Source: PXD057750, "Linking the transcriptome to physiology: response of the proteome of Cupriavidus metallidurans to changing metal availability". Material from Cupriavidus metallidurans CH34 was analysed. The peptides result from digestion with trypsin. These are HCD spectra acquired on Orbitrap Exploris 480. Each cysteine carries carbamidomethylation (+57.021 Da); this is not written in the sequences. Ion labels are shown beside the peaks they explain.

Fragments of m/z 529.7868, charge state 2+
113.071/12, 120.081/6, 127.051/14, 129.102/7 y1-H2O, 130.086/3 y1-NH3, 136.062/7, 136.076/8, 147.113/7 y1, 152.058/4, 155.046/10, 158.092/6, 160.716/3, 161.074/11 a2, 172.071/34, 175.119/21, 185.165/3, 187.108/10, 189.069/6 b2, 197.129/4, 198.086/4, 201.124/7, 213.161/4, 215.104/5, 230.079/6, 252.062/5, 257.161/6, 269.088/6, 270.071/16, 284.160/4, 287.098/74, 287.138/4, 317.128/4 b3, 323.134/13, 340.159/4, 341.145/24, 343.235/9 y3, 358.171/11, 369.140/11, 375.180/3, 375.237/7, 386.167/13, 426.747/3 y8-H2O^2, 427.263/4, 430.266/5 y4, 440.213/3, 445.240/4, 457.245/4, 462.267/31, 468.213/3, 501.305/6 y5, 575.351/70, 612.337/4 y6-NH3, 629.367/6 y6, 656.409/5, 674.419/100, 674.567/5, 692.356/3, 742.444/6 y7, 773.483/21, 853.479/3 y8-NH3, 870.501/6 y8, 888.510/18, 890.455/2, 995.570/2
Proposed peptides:
  GMQLQASPVK (fairly confident, 90%)
Modified residues: none; Calculated monoisotopic mass: 1057.5590 Da; Mass error: +0.0 ppm; Intensity explained: 12%; Bond coverage: 7 of 9; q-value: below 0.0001; Neutral mass: 1057.559 Da